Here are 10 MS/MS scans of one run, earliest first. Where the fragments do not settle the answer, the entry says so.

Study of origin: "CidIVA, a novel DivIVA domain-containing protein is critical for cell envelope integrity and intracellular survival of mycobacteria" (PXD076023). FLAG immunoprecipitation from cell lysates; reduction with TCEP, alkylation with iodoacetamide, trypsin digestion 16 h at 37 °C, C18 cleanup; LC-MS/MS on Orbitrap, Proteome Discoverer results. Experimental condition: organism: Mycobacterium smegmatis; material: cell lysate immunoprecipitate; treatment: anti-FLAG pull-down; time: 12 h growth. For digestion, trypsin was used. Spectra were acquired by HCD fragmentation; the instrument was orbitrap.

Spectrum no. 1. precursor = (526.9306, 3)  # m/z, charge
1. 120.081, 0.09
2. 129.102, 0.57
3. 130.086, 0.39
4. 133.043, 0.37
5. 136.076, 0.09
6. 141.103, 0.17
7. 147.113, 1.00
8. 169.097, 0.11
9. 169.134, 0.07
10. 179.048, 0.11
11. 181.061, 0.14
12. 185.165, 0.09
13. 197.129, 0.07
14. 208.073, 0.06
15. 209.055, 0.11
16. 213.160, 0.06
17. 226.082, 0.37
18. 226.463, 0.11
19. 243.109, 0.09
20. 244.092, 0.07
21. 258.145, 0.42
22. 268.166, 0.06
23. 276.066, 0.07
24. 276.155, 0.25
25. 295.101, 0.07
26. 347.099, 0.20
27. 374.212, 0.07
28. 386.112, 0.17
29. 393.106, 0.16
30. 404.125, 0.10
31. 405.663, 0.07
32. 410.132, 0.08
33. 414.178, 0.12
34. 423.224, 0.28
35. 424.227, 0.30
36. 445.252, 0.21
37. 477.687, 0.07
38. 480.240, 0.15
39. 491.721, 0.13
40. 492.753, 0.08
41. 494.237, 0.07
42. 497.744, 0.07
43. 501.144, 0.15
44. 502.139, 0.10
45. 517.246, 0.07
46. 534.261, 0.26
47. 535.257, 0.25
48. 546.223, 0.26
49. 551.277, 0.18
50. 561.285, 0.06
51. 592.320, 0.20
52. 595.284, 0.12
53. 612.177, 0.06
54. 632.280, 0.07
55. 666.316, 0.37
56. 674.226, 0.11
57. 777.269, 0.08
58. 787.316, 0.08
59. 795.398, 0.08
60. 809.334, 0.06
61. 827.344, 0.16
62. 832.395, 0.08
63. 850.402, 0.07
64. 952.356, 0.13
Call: PRPEDAPSHFAAAGR (high, 90%)
Backbone bonds with an ion: 6 of 14
Annotated peaks:
120.081 → imm. F
374.212 → y_4
445.252 → y_5
492.753 → y_10²⁺
494.237 → b_9²⁺
592.320 → y_6
595.284 → b_5
666.316 → b_6
832.395 → b_8-H2O
850.402 → b_8

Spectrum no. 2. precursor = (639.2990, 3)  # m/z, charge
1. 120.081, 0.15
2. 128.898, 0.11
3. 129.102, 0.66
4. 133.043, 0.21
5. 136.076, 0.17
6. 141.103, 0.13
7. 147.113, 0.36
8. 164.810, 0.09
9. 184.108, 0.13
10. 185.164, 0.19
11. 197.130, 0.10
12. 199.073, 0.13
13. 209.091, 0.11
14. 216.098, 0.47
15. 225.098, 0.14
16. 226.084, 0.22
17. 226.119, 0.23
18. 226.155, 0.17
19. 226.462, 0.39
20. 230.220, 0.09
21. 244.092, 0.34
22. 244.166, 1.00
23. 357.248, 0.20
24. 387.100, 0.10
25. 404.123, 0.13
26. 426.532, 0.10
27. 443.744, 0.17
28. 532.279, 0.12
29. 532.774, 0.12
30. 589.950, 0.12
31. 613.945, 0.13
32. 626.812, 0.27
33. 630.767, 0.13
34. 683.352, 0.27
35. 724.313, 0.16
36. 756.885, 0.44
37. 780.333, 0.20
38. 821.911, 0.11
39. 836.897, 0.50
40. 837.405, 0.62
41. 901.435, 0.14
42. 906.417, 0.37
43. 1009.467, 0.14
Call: NEC[Carbamidomethyl]FLSHK[Methyl]DDSPDLPK (very low, 35%) or NEC[Carbamidomethyl]FLSHKD[Methyl]DSPDLPK (very low, 25%) or NEC[Carbamidomethyl]FLSHKDD[Methyl]SPDLPK (very low, 25%)
The site of the modification is ambiguous.
Annotated peaks (first sequence):
120.081 → imm. F
129.102 → y_1-H2O
133.043 → imm. C(cam)
147.113 → y_1
216.098 → a_2
225.098 → int. SH
226.084 → b_2-H2O
226.155 → y_2-H2O
244.092 → b_2
244.166 → y_2
357.248 → y_3
387.100 → b_3-NH3
404.123 → b_3
626.812 → y_11²⁺
630.767 → b_10²⁺
683.352 → y_12²⁺
756.885 → y_13²⁺
780.333 → b_13²⁺
836.897 → y_14²⁺
837.405 → y_14²⁺+i
901.435 → y_15²⁺

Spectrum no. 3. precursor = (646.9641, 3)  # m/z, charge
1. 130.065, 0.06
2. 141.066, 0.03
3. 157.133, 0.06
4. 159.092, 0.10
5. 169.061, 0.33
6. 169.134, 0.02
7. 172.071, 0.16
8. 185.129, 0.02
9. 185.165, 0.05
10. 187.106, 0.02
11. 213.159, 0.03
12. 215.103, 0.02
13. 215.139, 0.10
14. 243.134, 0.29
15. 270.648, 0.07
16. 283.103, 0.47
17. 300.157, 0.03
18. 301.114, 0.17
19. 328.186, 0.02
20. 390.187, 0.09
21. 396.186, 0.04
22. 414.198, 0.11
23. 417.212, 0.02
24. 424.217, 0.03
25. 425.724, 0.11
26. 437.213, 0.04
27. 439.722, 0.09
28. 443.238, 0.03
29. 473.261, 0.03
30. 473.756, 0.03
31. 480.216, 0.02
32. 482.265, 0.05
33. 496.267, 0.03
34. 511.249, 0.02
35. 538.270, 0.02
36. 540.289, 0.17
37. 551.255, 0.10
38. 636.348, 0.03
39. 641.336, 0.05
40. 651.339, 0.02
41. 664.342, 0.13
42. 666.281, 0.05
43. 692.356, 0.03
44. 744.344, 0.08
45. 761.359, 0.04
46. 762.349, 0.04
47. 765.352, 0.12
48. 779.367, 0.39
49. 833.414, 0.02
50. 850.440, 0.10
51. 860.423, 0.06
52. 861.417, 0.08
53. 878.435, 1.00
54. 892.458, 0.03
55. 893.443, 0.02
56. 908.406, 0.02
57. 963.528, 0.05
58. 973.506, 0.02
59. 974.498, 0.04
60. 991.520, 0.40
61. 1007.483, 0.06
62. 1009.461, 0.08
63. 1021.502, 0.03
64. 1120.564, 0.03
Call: AISEHIQDDWCTPGNPR (high, 90%)
Backbone bonds with an ion: 8 of 16
Annotated peaks:
157.133 → a_2
159.092 → imm. W
185.129 → b_2
270.648 → y_5²⁺
443.238 → y_4
538.270 → b_5
540.289 → y_5
641.336 → y_6
651.339 → b_6
744.344 → y_7
1009.461 → b_9

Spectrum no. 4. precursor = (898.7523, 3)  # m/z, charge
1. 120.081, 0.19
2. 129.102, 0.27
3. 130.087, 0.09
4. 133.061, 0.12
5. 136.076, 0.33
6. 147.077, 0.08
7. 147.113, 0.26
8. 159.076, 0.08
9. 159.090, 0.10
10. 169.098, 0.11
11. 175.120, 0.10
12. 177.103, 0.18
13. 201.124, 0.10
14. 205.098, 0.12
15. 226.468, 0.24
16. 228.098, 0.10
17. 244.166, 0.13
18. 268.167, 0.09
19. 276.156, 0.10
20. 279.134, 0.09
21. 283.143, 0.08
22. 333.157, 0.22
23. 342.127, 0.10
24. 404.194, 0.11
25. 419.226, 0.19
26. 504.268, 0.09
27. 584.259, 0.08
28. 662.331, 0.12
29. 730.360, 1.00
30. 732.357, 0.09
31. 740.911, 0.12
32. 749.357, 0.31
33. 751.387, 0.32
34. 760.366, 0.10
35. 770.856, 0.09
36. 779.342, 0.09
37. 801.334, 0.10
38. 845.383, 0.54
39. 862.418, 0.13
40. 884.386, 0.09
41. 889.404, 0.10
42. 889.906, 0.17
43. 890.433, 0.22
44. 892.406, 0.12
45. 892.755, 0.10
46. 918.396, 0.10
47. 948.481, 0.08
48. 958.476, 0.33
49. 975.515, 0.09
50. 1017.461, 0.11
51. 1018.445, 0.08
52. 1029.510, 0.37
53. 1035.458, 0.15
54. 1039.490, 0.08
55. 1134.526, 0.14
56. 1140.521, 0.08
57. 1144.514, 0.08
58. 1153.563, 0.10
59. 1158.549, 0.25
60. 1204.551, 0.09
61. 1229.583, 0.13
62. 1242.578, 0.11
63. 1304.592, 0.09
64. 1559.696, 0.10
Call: GFQASDGSSVVVSENAEALDPEDLEK at M+1 (very high, 98%)
Backbone bonds with an ion: 14 of 25
Annotated peaks:
120.081 → imm. F
129.102 → y_1-H2O
130.087 → y_1-NH3
147.113 → y_1
159.076 → int. AS
177.103 → a_2
205.098 → b_2
276.156 → y_2
333.157 → b_3
342.127 → int. DPE
404.194 → b_4
504.268 → y_4
584.259 → int. PEDLE
730.360 → y_6
845.383 → y_7
892.406 → prec-H2O³⁺
892.755 → prec-NH3³⁺
918.396 → b_10-H2O
958.476 → y_8
1017.461 → b_11-H2O
1018.445 → b_11-NH3
1029.510 → y_9
1035.458 → b_11
1134.526 → b_12
1140.521 → y_10-H2O
1158.549 → y_10
1204.551 → b_13-NH3
1229.583 → y_11
1559.696 → y_14

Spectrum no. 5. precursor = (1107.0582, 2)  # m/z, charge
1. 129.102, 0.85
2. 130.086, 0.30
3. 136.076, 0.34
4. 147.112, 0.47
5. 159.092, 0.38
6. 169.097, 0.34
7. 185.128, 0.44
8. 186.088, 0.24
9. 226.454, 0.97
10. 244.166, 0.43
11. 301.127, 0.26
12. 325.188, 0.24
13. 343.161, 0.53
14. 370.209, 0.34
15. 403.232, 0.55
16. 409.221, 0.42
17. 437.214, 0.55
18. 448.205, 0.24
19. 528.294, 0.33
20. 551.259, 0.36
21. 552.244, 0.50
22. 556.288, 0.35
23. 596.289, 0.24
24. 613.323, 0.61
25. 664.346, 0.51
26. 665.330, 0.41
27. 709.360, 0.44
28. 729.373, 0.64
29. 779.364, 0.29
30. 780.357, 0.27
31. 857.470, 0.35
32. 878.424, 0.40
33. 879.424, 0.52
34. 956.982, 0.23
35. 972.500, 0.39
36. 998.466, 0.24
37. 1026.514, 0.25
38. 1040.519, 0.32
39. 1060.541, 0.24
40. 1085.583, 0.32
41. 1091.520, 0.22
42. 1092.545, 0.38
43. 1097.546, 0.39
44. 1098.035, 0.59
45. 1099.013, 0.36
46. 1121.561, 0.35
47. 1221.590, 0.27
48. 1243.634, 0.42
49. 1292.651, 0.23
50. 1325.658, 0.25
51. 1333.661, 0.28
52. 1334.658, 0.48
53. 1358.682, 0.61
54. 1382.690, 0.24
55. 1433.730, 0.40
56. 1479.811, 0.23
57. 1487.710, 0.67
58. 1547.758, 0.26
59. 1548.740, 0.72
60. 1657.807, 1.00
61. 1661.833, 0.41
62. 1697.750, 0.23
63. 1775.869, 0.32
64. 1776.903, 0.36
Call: IAANWGLEDGTIDKPAIN[Deamidated]GAVS (high, 95%)
Backbone bonds with an ion: 11 of 21
Annotated peaks:
159.092 → imm. W
185.128 → b_2
343.161 → int. N[Deamidated]GAV
370.209 → b_4
448.205 → y_5
528.294 → a_5
556.288 → b_5
596.289 → b_6-NH3
613.323 → y_13-H2O²⁺
709.360 → b_7-NH3
729.373 → y_8
857.470 → y_9
972.500 → y_10
1085.583 → y_11
1243.634 → y_13
1358.682 → y_14
1487.710 → y_15
1657.807 → y_17

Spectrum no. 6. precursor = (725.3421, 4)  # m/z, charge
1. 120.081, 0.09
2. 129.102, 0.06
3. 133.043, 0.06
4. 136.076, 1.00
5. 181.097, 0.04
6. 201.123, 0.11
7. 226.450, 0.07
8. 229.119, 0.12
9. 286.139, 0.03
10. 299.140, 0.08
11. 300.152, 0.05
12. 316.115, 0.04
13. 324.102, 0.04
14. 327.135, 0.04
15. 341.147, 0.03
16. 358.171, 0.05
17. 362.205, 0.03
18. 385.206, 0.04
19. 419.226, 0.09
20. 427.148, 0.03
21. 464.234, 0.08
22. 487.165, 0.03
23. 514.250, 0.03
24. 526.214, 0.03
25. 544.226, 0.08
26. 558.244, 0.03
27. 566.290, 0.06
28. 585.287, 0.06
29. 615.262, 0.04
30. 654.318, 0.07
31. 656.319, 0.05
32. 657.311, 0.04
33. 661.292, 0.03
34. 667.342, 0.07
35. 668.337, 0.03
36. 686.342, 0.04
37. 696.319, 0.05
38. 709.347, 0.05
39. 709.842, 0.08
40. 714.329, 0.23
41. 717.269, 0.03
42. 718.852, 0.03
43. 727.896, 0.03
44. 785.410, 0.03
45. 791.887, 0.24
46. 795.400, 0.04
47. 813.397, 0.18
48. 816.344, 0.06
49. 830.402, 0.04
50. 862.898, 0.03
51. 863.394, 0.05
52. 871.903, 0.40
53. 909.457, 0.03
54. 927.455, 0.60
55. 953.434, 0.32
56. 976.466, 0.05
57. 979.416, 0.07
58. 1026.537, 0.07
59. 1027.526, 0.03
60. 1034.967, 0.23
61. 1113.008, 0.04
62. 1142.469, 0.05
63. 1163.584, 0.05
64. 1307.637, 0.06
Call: VEAEDLGIYYC[Carbamidomethyl]FQGSHVPYTFGGGTK at M+3 (very high, 99%)
Backbone bonds with an ion: 18 of 25
Annotated peaks:
120.081 → imm. F
129.102 → y_1-H2O
133.043 → imm. C(cam)
136.076 → imm. Y
201.123 → a_2
229.119 → b_2
286.139 → int. DLG
299.140 → int. YY-CO
300.152 → b_3
316.115 → int. AED
324.102 → int. YC[Carbamidomethyl]
327.135 → int. YY
362.205 → y_4
419.226 → y_5
464.234 → y_9²⁺
487.165 → int. YYC[Carbamidomethyl]
526.214 → b_5-H2O
544.226 → b_5
566.290 → y_6
654.318 → y_13²⁺
657.311 → b_6
667.342 → y_7
696.319 → b_7-H2O
709.347 → y_14-H2O²⁺
709.842 → y_14-NH3²⁺
714.329 → b_7
791.887 → y_15²⁺
830.402 → y_8
862.898 → y_16-H2O²⁺
863.394 → y_16-NH3²⁺
871.903 → y_16²⁺
909.457 → y_9-H2O
927.455 → y_9
953.434 → y_17²⁺
1026.537 → y_10
1034.967 → y_18²⁺
1163.584 → y_11
1307.637 → y_13

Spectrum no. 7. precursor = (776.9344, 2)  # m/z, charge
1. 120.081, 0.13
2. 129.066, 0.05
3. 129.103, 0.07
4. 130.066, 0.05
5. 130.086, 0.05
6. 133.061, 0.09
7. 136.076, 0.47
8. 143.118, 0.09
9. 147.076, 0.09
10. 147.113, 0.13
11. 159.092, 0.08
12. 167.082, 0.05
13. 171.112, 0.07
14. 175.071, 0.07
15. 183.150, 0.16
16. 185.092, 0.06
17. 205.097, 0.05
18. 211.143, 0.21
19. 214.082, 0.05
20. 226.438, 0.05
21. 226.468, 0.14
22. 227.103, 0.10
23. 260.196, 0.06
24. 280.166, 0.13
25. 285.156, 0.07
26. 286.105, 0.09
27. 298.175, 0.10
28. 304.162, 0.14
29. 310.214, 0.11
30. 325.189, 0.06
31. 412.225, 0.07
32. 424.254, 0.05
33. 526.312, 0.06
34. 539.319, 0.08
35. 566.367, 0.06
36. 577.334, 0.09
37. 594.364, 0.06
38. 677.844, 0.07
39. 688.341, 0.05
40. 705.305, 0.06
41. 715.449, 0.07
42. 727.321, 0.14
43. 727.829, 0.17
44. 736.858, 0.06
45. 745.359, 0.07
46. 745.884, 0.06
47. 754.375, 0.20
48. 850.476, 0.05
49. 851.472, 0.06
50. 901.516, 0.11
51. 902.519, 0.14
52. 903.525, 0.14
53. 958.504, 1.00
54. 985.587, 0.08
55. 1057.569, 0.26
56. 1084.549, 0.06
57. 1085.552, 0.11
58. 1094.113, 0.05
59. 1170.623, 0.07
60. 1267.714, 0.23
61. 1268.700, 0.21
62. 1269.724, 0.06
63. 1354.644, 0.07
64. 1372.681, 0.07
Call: GLNPIVPVVIMDER at M+1 (moderate, 75%)
Annotated peaks:
143.118 → a_2
171.112 → b_2
285.156 → b_3
304.162 → y_2
310.214 → int. PIV
325.189 → int. LNP
424.254 → int. NPIV
566.367 → a_6
577.334 → b_6-NH3
594.364 → b_6
745.359 → y_6-NH3
958.504 → y_8
1057.569 → y_9
1267.714 → y_11

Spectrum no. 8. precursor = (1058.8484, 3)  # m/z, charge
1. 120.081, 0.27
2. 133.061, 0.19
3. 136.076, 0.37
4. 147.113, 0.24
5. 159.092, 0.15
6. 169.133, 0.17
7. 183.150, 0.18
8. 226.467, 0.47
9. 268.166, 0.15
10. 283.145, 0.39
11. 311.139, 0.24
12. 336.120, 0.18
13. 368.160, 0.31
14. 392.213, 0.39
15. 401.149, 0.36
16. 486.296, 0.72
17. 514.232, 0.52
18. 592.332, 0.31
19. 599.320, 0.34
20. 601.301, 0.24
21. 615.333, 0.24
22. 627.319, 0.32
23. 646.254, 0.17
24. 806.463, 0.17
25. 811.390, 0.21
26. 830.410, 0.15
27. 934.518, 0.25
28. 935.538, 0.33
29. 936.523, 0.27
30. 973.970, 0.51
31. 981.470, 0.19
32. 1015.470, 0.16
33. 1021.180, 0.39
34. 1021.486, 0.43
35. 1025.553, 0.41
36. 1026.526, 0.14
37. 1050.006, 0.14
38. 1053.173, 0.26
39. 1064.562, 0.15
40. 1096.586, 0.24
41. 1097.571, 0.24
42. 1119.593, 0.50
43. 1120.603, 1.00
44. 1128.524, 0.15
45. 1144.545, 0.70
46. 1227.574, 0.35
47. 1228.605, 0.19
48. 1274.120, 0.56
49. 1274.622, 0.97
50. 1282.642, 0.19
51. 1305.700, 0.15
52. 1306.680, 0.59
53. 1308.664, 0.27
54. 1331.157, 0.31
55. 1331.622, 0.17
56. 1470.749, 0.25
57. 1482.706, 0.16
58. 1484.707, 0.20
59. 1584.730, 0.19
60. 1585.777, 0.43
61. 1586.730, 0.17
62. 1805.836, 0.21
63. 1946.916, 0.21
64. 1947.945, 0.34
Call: LPGMDLPEQFVPVEHSDADAPALEEPLEK at M+1 (high, 90%)
Backbone bonds with an ion: 14 of 28
Annotated peaks:
120.081 → imm. F
147.113 → y_1
183.150 → a_2
268.166 → b_3
401.149 → int. PGMD
486.296 → y_4
514.232 → b_5
599.320 → a_6
601.301 → int. PEQFV
615.333 → y_5
627.319 → b_6
811.390 → y_15²⁺
973.970 → y_18²⁺
981.470 → b_9
1025.553 → y_9
1096.586 → y_10
1128.524 → b_10
1274.120 → y_23²⁺
1274.622 → y_23²⁺+i
1282.642 → y_12
1484.707 → y_14
1946.916 → y_18

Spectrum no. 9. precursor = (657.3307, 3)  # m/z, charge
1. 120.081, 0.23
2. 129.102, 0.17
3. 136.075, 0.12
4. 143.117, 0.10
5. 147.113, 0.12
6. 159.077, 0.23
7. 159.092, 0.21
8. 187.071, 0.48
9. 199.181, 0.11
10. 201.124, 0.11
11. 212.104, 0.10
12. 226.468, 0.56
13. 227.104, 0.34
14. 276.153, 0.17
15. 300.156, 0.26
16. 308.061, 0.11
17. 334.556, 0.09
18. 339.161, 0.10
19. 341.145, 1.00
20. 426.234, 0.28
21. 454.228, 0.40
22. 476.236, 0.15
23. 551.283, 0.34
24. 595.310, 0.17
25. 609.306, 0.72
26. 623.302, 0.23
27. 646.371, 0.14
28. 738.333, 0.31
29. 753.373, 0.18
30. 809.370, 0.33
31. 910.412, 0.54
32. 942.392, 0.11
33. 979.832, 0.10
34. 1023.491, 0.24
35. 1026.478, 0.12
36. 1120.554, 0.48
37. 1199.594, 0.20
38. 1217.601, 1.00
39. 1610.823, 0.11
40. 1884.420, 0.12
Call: unknown

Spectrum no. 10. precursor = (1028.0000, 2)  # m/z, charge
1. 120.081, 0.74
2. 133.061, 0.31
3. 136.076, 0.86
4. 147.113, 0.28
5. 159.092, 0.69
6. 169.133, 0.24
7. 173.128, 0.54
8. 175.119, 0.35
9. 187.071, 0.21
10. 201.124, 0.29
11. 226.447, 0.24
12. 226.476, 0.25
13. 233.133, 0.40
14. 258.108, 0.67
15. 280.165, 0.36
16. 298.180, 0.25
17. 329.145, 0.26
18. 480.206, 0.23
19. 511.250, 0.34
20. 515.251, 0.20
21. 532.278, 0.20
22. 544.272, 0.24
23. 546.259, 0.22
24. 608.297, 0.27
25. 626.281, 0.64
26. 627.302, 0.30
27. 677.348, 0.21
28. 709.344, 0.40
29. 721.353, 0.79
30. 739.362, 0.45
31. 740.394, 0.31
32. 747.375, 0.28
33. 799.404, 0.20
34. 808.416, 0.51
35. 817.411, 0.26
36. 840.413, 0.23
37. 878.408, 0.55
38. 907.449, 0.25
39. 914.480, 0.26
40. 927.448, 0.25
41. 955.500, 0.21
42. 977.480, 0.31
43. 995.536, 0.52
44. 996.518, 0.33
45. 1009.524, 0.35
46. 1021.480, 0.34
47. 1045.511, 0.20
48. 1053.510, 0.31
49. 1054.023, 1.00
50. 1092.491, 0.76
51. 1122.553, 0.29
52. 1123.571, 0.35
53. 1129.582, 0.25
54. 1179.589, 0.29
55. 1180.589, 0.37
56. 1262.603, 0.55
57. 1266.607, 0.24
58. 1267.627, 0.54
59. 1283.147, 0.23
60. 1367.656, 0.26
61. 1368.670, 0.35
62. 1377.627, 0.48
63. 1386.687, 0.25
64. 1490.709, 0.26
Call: SIFDTLDGIDVMTDDIQR at M+1 (high, 90%)
Backbone bonds with an ion: 9 of 17
Annotated peaks:
120.081 → imm. F
173.128 → a_2
175.119 → y_1
201.124 → b_2
546.259 → b_5-H2O
677.348 → b_6
747.375 → y_6
878.408 → y_7
927.448 → y_16²⁺
977.480 → y_8
1092.491 → y_9
1262.603 → y_11
1377.627 → y_12
1490.709 → y_13